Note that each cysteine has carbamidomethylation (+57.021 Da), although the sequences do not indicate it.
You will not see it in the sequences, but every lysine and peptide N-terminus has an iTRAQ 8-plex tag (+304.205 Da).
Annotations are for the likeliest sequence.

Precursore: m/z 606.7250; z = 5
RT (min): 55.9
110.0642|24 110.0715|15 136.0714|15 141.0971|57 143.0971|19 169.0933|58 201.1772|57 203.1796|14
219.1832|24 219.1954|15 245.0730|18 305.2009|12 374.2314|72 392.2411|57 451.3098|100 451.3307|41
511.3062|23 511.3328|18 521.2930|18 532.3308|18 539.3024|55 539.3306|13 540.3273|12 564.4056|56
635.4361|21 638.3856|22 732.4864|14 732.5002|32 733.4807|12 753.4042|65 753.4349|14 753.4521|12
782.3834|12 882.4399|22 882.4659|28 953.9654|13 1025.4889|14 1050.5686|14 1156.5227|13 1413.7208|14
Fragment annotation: 451.3098 y(1) +K, 564.4056 y(2) +I, 635.4361 y(3) +A, 732.4864 y(4) +P, 392.2411 b(1) +S, 539.3024 b(2) +F, 638.3856 b(3) +V, 753.4042 b(4) +D, 882.4399 b(5) +E, 953.9654 b(14)(2+), 521.2930 b(2)-H2O, 511.3062 a(2), 245.0730 DE internal, 110.0715 imm. H
Possible sequences:
1) SFVDEPAFTDLHWGMFIPAIK | 99%
PTMs: only the fixed ones | Calculated monoisotopic mass: 3028.5982 Da | Mass error: -3.2 ppm | Intensity explained: 44% | Cleavages seen: 10 of 20 | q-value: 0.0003 | Measured neutral mass: 3028.589 Da

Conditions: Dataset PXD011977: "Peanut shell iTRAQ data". The analysed material came from Arachis hypogaea. Experimental condition: run type: fraction series; material: shell; extract: high-pH reversed-phase peptide fraction; itraq channels: mixed treatment conditions. The proteins underwent trypsin digestion. Mass spectrometer used: TripleTOF 5600.